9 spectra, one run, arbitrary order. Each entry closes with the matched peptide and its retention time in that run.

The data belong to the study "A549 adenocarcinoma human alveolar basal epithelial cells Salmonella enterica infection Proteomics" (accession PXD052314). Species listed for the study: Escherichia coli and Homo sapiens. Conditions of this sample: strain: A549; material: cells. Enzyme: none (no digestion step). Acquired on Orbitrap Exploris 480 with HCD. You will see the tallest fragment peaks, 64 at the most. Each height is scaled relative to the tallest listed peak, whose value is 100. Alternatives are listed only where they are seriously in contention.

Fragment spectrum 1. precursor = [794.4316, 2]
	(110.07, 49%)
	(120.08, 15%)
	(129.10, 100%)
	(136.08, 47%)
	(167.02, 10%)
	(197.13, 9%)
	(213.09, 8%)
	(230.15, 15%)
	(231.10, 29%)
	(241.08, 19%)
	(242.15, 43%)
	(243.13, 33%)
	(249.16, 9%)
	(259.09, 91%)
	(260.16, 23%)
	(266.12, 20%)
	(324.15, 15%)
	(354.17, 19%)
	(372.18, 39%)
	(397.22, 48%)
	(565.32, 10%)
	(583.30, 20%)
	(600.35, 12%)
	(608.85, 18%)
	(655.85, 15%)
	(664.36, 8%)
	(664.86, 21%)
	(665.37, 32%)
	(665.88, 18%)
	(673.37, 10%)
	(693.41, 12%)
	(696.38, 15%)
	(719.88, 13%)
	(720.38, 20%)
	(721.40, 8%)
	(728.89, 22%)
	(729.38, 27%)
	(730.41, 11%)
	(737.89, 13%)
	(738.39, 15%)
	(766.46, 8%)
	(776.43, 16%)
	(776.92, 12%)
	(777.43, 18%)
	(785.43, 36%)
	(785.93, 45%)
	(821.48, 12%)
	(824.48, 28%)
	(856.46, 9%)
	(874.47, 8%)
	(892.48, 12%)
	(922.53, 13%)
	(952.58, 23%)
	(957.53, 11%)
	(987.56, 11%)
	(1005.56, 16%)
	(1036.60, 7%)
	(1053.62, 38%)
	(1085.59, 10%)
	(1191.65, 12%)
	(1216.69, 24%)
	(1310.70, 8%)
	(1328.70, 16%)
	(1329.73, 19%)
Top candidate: EELYTKKLWHQL (99%)
Interpreted peaks: b2 (259.09), Imm-H (110.07), y3 (397.22), Imm-Y (136.08), precursor-H2O++ iso1 (785.93), y2-H2O (242.15), b3 (372.18), y8 (1053.62), precursor-H2O++ (785.43), y2-NH3 (243.13), a2 (231.10), y6 (824.48), b11++ iso1 (729.38), y9 (1216.69), y7 (952.58), y2 (260.16), b11++ (728.89), b10++ (664.86), internal HQ (266.12), b11-H2O++ iso1 (720.38), y4 (583.30), b3-H2O (354.17), b2-H2O (241.08), y9++ (608.85), b10 (1328.70), b8 (1005.56), internal TK (230.15), internal WH (324.15), y5 (696.38), b10-H2O++ (655.85), b11-H2O++ (719.88), b9 (1191.65), b7 (892.48), b8-H2O (987.56), internal KLWH (565.32), y11-NH3++ (721.40), b7-H2O (874.47), b10-H2O (1310.70), y8-NH3 (1036.60)
Eluted at 49.7 min

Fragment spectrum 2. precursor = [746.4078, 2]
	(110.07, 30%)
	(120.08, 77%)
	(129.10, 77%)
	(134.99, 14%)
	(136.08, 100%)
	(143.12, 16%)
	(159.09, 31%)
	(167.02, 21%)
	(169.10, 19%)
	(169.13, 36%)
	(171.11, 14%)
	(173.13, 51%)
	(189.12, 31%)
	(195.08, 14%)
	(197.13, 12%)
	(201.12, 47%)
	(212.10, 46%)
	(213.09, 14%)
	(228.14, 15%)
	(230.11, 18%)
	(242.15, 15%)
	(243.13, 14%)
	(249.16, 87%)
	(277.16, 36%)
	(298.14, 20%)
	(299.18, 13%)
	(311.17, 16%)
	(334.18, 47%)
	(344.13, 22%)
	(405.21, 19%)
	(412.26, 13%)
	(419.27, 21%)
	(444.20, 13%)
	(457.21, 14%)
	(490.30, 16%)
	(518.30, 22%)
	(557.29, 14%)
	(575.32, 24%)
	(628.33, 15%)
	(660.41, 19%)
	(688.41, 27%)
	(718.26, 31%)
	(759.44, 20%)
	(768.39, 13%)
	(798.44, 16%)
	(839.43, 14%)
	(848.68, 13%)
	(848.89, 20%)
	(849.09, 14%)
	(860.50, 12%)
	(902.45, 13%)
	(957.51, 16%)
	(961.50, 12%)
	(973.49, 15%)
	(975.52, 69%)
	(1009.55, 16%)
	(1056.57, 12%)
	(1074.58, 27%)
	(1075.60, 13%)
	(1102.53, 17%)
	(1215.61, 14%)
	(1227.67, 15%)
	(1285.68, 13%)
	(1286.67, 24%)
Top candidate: YIGLAGLATDVQTVA (99%)
Interpreted peaks: Imm-Y (136.08), a2 (249.16), b10 (975.52), b3 (334.18), b2 (277.16), y2 (189.12), b11 (1074.58), b7 (688.41), b13-NH3 (1286.67), b6 (575.32), b5 (518.30), b8 (759.44), a7 (660.41), a5 (490.30), b10-H2O (957.51), internal GLA (242.15), y2-H2O (171.11), b13-H2O (1285.68), b9 (860.50), b11-H2O (1056.57)
Eluted at 82.4 min

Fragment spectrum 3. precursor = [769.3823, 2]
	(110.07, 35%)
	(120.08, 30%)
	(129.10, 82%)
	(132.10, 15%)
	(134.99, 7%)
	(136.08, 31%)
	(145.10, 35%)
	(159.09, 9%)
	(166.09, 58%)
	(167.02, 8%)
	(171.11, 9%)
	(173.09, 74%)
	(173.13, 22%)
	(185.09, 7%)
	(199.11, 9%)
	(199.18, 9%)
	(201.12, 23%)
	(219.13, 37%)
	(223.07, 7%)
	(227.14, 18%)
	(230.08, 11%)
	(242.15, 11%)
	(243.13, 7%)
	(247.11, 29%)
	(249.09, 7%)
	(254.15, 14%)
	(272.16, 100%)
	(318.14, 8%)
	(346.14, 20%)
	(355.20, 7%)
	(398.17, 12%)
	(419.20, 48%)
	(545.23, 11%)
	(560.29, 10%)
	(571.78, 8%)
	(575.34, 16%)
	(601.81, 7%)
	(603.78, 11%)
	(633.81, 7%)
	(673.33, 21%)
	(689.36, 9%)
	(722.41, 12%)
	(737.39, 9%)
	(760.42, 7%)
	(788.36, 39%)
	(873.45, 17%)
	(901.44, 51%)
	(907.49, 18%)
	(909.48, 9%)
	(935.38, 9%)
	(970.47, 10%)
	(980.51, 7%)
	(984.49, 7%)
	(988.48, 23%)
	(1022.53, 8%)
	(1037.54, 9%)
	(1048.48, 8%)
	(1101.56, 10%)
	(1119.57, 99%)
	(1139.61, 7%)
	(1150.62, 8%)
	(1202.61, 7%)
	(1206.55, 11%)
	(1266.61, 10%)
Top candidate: TAVM(+15.99)PDGQFKDISL (99%)
Interpreted peaks: b3 (272.16), y10 (1119.57), b2 (173.09), b4 (419.20), y2 (219.13), a2 (145.10), Imm-F (120.08), internal VM(+15.99) (247.11), y2-H2O (201.12), internal PDGQFK (673.33), y8 (907.49), y5 (575.34), y1 (132.10), b3-H2O (254.15), y6 (722.41), internal PDGQ (398.17), b11 (1206.55), b11++ (603.78), internal PDGQF (545.23), y10++ (560.29), y10-H2O (1101.56), y11 (1266.61), internal AV (171.11), precursor-CH4SO++ (737.39), b4-CH4SO (355.20), y11-CH4SO (1202.61), y11++ (633.81), y11-CH4SO++ (601.81)
Eluted at 58.5 min

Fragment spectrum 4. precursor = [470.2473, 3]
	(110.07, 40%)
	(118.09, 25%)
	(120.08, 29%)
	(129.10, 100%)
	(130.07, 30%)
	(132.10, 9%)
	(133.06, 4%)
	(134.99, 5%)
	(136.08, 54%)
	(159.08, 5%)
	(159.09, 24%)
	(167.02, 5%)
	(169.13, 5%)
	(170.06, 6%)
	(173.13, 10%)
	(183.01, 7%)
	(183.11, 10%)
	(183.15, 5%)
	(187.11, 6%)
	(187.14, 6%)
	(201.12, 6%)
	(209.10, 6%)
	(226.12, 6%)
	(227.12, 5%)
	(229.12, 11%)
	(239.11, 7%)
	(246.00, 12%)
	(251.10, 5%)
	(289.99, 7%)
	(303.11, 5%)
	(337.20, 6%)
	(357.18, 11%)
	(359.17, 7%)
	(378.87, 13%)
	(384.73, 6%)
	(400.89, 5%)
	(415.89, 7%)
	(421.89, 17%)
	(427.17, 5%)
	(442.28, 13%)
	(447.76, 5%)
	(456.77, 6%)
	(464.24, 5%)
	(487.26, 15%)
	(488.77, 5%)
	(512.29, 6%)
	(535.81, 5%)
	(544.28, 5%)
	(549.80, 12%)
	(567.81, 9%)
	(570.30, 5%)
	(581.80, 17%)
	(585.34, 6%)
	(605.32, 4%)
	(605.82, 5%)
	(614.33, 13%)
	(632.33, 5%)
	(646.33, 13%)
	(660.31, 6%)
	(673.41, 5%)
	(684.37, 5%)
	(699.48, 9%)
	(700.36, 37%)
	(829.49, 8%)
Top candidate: SRDKTIKM(+15.99)WEV (99%)
Interpreted peaks: y1 (118.09), Imm-W (159.09), b9++ (581.80), b4 (487.26), b10++ (646.33), y2-H2O (229.12), b7 (829.49), b3 (359.17), b5-H2O (570.30), b2-NH3 (227.12), b6-NH3 (684.37), precursor-H2O+++ (464.24), b8++ (488.77)
Eluted at 33.7 min

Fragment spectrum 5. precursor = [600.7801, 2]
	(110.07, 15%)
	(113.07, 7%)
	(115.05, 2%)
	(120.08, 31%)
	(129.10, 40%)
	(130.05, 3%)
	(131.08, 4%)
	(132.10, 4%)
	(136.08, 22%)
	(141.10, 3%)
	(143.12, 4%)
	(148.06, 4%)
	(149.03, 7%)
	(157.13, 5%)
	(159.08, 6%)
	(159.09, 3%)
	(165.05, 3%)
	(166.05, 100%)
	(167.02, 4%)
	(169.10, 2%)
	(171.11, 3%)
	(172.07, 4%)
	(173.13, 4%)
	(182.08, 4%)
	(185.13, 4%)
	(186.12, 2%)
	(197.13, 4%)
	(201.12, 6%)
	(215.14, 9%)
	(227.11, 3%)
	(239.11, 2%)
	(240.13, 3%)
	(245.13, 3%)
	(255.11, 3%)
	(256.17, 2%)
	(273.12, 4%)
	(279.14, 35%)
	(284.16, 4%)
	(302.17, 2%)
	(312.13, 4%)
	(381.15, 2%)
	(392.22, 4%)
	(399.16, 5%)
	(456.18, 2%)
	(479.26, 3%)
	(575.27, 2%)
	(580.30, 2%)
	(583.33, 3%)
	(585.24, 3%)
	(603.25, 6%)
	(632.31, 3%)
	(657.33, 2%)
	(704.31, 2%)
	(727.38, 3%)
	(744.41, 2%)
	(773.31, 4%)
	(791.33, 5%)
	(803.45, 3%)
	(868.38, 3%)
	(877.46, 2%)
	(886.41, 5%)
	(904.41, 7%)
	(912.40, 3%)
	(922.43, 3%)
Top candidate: GGGTGSGFTSLLM(+15.99) (99%)
Interpreted peaks: y1 (166.05), y2 (279.14), Imm-F (120.08), y2-CH4SO (215.14), b11-H2O (904.41), internal SL (201.12), internal GT (159.08), b8-H2O (603.25), b10-H2O (791.33), b6-H2O (399.16), internal SL-CO (173.13), internal GT-CO (131.08), b4 (273.12), b3 (172.07), y3 (392.22), b5-H2O (312.13), y4 (479.26), b4-H2O (255.11), b11 (922.43), a4 (245.13), internal TSL (302.17), b2 (115.05), b7-H2O (456.18), b9-H2O (704.31), y5 (580.30)
Eluted at 65.5 min

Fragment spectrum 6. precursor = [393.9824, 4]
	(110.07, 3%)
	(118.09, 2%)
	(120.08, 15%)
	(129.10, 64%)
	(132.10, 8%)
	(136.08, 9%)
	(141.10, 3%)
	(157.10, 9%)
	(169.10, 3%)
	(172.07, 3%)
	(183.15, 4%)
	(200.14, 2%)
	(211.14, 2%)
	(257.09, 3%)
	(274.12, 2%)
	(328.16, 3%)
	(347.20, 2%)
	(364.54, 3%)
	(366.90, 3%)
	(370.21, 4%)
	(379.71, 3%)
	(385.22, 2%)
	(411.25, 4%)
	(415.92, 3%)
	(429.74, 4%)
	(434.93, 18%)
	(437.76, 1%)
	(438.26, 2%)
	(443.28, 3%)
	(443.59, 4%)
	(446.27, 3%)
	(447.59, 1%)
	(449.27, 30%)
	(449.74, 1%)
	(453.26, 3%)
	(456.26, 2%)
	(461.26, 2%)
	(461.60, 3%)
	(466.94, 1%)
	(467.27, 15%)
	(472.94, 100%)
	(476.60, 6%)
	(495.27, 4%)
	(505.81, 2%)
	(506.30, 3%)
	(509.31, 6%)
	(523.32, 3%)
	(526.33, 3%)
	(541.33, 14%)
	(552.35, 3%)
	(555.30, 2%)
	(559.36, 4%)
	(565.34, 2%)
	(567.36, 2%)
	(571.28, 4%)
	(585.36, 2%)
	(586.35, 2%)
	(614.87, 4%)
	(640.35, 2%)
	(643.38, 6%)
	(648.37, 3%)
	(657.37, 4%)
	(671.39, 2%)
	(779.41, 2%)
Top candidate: GVNGFGRIGRLVTRA (99%)
Interpreted peaks: y13+++ (472.94), a2 (129.10), y12+++ (434.93), Imm-F (120.08), y10-NH3++ (541.33), b2 (157.10), y12-NH3++ (643.38), y5 (559.36), y11-NH3++ (614.87), b9++ (429.74), y10+++ (366.90), internal NG (172.07), b4 (328.16), y4 (446.27), y11+++ (415.92), y8++ (443.28), y3 (347.20)
Eluted at 47.4 min

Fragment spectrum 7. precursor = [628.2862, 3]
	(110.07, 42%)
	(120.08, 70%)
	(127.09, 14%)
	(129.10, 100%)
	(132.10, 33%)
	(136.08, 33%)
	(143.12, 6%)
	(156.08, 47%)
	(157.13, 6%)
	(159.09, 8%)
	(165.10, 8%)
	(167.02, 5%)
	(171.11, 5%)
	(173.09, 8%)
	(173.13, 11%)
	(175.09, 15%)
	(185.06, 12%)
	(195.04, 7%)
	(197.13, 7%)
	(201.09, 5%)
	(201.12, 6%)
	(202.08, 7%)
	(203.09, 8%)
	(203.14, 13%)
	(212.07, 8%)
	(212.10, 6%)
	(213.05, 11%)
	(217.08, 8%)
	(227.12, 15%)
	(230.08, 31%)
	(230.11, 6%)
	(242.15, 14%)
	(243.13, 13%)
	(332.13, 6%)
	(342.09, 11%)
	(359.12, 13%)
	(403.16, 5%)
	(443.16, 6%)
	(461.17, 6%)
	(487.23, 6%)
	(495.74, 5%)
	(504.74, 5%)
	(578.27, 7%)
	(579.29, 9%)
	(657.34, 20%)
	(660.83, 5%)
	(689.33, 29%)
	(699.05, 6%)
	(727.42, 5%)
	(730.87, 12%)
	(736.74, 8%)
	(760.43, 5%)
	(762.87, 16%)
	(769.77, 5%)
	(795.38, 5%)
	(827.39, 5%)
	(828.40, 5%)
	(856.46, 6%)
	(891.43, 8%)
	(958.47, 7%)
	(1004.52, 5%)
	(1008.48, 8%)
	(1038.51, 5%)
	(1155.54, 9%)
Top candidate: DNEFGYSNRVVDLM(+15.99)AH (99%)
Interpreted peaks: Imm-F (120.08), y1 (156.08), Imm-H (110.07), Imm-Y (136.08), b2 (230.08), y12++ (689.33), y12-CH4SO++ (657.34), y13++ (762.87), y2 (227.12), b3 (359.12), y13-CH4SO++ (730.87), b3-NH3 (342.09), b2-NH3 (213.05), y10++ (579.29), b2-H2O (212.07), a2 (202.08), y4 (487.23), y14++ (827.39), y11++ (660.83)
Eluted at 51.3 min

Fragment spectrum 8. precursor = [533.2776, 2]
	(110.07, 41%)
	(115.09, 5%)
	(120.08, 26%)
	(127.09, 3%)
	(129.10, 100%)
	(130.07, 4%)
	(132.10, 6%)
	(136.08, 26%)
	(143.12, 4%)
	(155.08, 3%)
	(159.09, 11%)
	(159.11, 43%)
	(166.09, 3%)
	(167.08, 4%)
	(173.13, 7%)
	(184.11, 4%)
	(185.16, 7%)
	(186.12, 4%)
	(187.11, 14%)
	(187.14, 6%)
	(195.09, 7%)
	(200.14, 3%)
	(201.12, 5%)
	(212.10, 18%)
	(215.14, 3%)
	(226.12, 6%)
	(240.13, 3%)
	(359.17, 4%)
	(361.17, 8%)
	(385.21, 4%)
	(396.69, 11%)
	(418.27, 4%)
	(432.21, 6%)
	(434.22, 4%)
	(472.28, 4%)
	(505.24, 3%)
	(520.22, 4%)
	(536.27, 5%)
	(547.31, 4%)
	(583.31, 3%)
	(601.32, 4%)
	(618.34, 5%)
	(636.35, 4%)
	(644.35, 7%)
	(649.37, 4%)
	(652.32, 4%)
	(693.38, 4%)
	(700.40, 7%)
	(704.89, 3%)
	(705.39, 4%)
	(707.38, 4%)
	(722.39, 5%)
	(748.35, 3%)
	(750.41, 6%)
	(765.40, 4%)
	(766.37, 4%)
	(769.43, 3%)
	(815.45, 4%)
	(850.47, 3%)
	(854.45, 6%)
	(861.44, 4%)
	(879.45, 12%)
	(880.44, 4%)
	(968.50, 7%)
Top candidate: PNFAGPHAALA (99%)
Interpreted peaks: Imm-H (110.07), Imm-F (120.08), b2 (212.10), b8++ (396.69), b7++ (361.17), y10 (968.50), b9++ (432.21), internal AGP (226.12), y9 (854.45), y8 (707.38), y7 (636.35), a2 (184.11), b3 (359.17)
Eluted at 41.1 min

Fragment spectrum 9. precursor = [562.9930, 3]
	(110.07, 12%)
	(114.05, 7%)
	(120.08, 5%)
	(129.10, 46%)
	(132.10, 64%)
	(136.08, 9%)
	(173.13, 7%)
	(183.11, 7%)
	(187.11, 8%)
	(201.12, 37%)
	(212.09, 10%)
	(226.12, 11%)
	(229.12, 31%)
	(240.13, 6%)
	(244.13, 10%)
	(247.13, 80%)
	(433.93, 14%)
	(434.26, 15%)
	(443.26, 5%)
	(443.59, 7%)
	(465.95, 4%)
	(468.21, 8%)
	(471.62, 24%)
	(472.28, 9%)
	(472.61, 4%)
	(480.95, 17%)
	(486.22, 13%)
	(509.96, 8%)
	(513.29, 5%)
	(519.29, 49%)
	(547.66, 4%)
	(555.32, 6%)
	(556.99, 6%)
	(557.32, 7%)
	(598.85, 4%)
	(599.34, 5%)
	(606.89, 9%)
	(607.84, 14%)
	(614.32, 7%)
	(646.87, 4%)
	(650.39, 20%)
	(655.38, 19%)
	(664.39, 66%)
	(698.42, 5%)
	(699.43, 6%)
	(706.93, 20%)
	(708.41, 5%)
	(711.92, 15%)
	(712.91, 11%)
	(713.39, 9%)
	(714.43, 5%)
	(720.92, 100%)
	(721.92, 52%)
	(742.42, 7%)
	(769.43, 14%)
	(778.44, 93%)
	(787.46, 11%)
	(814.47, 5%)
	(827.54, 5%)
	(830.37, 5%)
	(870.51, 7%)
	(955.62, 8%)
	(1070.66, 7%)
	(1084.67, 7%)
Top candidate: (+42.01)-ADKEKKKKESILDL (99%)
Interpreted peaks: b12++ (720.92), b13++ (778.44), y2 (247.13), b11++ (664.39), y1 (132.10), internal SI (201.12), y2-H2O (229.12), b11-H2O++ (655.38), b12-H2O++ (711.92), b13-H2O++ (769.43), b10++ (607.84), b4 (486.22), y13++ (787.46), internal DK (244.13), b4-H2O (468.21), internal SI-H2O (183.11), internal SI-CO (173.13), precursor-NH3+++ (557.32), b1 (114.05), b7 (870.51), b6 (742.42), b5 (614.32), b9-H2O++ (555.32), precursor-H2O+++ (556.99)
Eluted at 37.1 min